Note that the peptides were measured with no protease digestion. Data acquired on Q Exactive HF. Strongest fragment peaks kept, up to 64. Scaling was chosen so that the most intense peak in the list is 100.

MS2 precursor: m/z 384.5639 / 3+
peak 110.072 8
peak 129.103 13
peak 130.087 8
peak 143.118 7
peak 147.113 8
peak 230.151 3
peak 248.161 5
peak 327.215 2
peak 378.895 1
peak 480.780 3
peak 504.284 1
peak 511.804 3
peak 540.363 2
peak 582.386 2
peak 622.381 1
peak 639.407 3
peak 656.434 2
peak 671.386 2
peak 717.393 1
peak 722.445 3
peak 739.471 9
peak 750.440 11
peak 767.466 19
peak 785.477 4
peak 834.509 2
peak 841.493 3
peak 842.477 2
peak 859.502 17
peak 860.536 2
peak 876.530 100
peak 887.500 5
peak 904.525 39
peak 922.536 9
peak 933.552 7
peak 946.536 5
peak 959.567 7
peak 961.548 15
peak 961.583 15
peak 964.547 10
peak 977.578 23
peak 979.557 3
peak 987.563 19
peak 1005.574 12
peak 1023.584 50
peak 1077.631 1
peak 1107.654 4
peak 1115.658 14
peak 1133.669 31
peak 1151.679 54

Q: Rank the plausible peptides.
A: GLRVRGQHTK
Probability: 99%

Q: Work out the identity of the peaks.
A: imm. H at 110.072; y1-H2O at 129.103; y1-NH3 at 130.087; a2 at 143.118; y1 at 147.113; y2-H2O at 230.151; y2 at 248.161; b3 at 327.215; b5 at 582.386; b6-NH3 at 622.381; b6 at 639.407; a7 at 739.471; b7-NH3 at 750.440; b7 at 767.466; a8 at 876.530; b8-NH3 at 887.500; b8 at 904.525; y8-NH3 at 964.547; a9 at 977.578; b9-H2O at 987.563; b9 at 1005.574; y9-NH3 at 1077.631; precursor at 1151.679

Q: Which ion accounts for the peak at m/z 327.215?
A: Ion b3 is the peak at m/z 327.215: the first 3 residues (GLR), charge 1+.